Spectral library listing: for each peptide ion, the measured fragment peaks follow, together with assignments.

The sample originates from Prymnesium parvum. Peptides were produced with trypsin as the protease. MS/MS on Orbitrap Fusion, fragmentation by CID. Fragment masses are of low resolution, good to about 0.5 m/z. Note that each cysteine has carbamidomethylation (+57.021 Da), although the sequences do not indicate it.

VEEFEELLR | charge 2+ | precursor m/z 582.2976
935.5 = 100 (y7)
229.1 = 57 (b2)
936.5 = 43 (y7 isotope)
468.4 = 40 (y7²⁺)
573.5 = 35 (prec-H2O²⁺)
500.8 = 32
201.1 = 32 (a2)
806.4 = 30 (y6)
659.4 = 27 (y5)
989.6 = 23 (b8)
903.4 = 19
539.4 = 19
358.1 = 18 (b3)
703.5 = 18
696.5 = 16
476.3 = 16
501.3 = 15
590.4 = 14
477.3 = 14
652.3 = 14
175.2 = 14 (y1)
774.5 = 14
345.3 = 13
773.5 = 13
876.3 = 13 (b7)
530.4 = 13 (y4)
807.4 = 12 (y6 isotope)
401.3 = 12 (y3)
288.1 = 11 (y2)
589.3 = 11
505.3 = 11 (b4)
573.9 = 11
288.4 = 11
950.5 = 10
576.6 = 10
461.2 = 10
535.8 = 9
688.4 = 9
574.4 = 9
625.3 = 9
535.2 = 9
589.6 = 9
697.5 = 8
512.2 = 8
261.2 = 8
766.4 = 8
902.6 = 8
564.2 = 8
361.2 = 7
497.3 = 7
904.5 = 7
500.2 = 7
702.5 = 7
233.2 = 7
648.4 = 6
546.4 = 6
359.1 = 6 (b3 isotope)
634.2 = 6
575.3 = 6
262.2 = 6
591.3 = 6
564.6 = 6
660.3 = 6 (y5 isotope)
343.2 = 5
540.2 = 5
735.1 = 5
298.2 = 5
676.3 = 5
390.1 = 5
526.2 = 5
677.4 = 5
675.1 = 5
570.6 = 5
517.2 = 5
230.2 = 5
675.4 = 5
227.1 = 5
763.4 = 4 (b6)
376.2 = 4
890.4 = 4
473.1 = 4
363.3 = 4
545.7 = 4
391.2 = 4
1065.5 = 4
272.2 = 4
775.5 = 4
403.2 = 4
990.7 = 4 (b8 isotope)
533.3 = 4
648.8 = 4
1000.5 = 4
704.6 = 4
531.4 = 4 (y4 isotope)
466.2 = 4
655.4 = 4
618.2 = 4
402.4 = 4 (y3 isotope)
469.4 = 4
547.4 = 4
Est. probability: 0.99

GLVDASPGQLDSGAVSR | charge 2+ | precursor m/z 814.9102
1086.5 = 100 (y11)
806.0 = 30 (prec-H2O²⁺)
1013.6 = 27
770.5 = 25
1173.6 = 25 (y12)
796.3 = 23
543.7 = 23 (y11²⁺)
796.8 = 22
576.3 = 17 (y6)
543.3 = 15 (b6)
454.1 = 15
1129.7 = 15
805.4 = 14
804.4 = 14 (y8)
525.3 = 13 (b6-H2O)
1042.4 = 12
616.3 = 11
693.8 = 11
587.3 = 11 (y12²⁺)
612.3 = 10 (a7)
1223.6 = 10
749.1 = 10
685.2 = 10
586.2 = 10
749.4 = 10
1021.5 = 9
584.6 = 9
750.9 = 9
1367.6 = 9 (b15)
806.4 = 9
691.4 = 9 (y7)
765.8 = 9
797.4 = 8
507.2 = 8
706.4 = 8
736.4 = 8
684.2 = 8
989.0 = 8
914.5 = 7 (y9-H2O)
685.7 = 7
622.3 = 7 (b7-H2O)
1173.3 = 7
720.4 = 7
618.4 = 7
680.4 = 7
784.7 = 6
730.0 = 6 (y15²⁺)
1168.6 = 6
792.5 = 6
722.5 = 6
671.3 = 6
594.6 = 6
989.5 = 6 (y10)
733.5 = 6
588.2 = 6
1244.6 = 6 (y13)
1087.5 = 6 (y11 isotope)
1399.8 = 6
786.3 = 6
662.7 = 5
977.3 = 5
938.6 = 5 (b10)
787.3 = 5
1151.4 = 5
673.8 = 5
965.3 = 5
901.7 = 5
346.1 = 5
1225.8 = 5
432.4 = 5 (y4)
784.3 = 5
1025.4 = 5
428.2 = 5 (a5)
1043.3 = 5
826.4 = 5
665.0 = 5
988.3 = 5
1130.1 = 5
714.3 = 5
1121.7 = 5
325.2 = 5
413.1 = 5
643.7 = 5
1245.1 = 5
426.2 = 5
1099.3 = 5
444.2 = 5
734.4 = 5
679.2 = 5 (b8-H2O)
272.0 = 5
1244.3 = 4
456.3 = 4 (b5)
1075.7 = 4
775.5 = 4
630.6 = 4
456.0 = 4
737.8 = 4
342.1 = 4
1453.8 = 4
768.6 = 4
Est. probability: 0.99

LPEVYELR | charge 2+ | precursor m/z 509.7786
453.2 = 100 (y7²⁺)
416.9 = 45
580.4 = 38 (y4)
288.2 = 37 (y2)
808.5 = 37 (y6)
660.4 = 35
773.5 = 30
245.0 = 28
679.5 = 25 (y5)
500.8 = 24 (prec-H2O²⁺)
731.4 = 20 (b6)
832.5 = 18
661.4 = 16
774.4 = 14
905.5 = 14 (y7)
358.2 = 14
439.4 = 13 (b4)
217.1 = 13
500.3 = 13
211.1 = 12 (b2)
340.2 = 12 (b3)
701.0 = 10
453.7 = 8
467.3 = 8
183.2 = 7 (a2)
700.4 = 7
186.1 = 7
551.4 = 6
467.6 = 6
491.4 = 6
227.1 = 6
175.1 = 5 (y1)
411.3 = 5
317.3 = 5
503.5 = 5
326.2 = 5
416.3 = 5
843.5 = 4
831.6 = 4
550.4 = 4
742.4 = 4
617.3 = 4
559.4 = 4
804.4 = 4
844.4 = 4
635.2 = 3
468.4 = 3
187.2 = 3
181.1 = 3
459.2 = 3
602.4 = 3 (b5)
494.9 = 3
803.4 = 3
872.5 = 3
618.4 = 3
446.3 = 3
452.6 = 3
554.2 = 3
374.1 = 3
790.7 = 3
790.3 = 3
678.3 = 3
479.4 = 3
489.3 = 3
215.1 = 3
833.3 = 3
492.1 = 3
574.3 = 2
502.3 = 2
246.1 = 2
330.2 = 2
229.2 = 2
452.9 = 2
444.3 = 2
732.3 = 2 (b6 isotope)
383.2 = 2
312.3 = 2 (a3)
633.3 = 2
490.2 = 2
503.9 = 2
504.5 = 2
293.1 = 2
451.2 = 2
468.1 = 2
185.2 = 2
789.7 = 2
501.4 = 2
788.5 = 2
276.2 = 2
415.2 = 2
486.6 = 2
651.5 = 2
789.4 = 2
871.4 = 2
288.7 = 2
460.2 = 2
744.9 = 2
871.7 = 2
434.4 = 2
808.0 = 2
Est. probability: 0.99

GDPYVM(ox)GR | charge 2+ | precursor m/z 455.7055
369.6 = 100 (y6²⁺)
370.2 = 52
446.7 = 31 (prec-H2O²⁺)
438.3 = 17
447.3 = 15
215.2 = 12 (y2-NH3)
439.2 = 11
175.1 = 10 (y1)
158.1 = 10 (y1-NH3)
396.2 = 8
379.2 = 8 (y3)
738.4 = 7 (y6)
450.2 = 7
172.1 = 6
197.1 = 6
726.2 = 5
357.2 = 5
232.2 = 5 (y2)
173.2 = 5
478.2 = 4 (y4)
433.2 = 4 (b4)
532.3 = 4 (b5)
437.6 = 4
239.0 = 4
185.1 = 4
739.4 = 4 (y6 isotope)
440.8 = 4
594.3 = 3
421.1 = 3
402.3 = 3
444.1 = 3
670.3 = 3
428.2 = 3
414.2 = 3
204.2 = 3
378.2 = 3
449.8 = 3
272.2 = 3
147.1 = 2
420.3 = 2
310.2 = 2
727.2 = 2
198.1 = 2
225.2 = 2
157.2 = 2 (y1-H2O)
424.0 = 2
246.8 = 2
713.4 = 2
441.2 = 2
608.2 = 2
641.3 = 2
244.1 = 2
639.4 = 2
211.0 = 2
406.5 = 2
234.2 = 2
368.8 = 2
242.2 = 2
445.1 = 2
426.1 = 2
726.6 = 2
369.2 = 2
708.2 = 2
412.4 = 2
447.8 = 1
679.1 = 1
339.2 = 1
370.7 = 1
695.5 = 1
190.1 = 1
721.3 = 1
434.4 = 1 (b4 isotope)
405.2 = 1
282.0 = 1
707.4 = 1
410.0 = 1
403.2 = 1
325.2 = 1
328.4 = 1
736.5 = 1
343.2 = 1
441.5 = 1
327.7 = 1
129.2 = 1
347.1 = 1
404.2 = 1
261.1 = 1
423.7 = 1
547.4 = 1
309.6 = 1
299.1 = 1
432.2 = 1
218.2 = 1
333.1 = 1
217.0 = 1
233.1 = 1
199.2 = 1
235.2 = 1
Est. probability: 0.99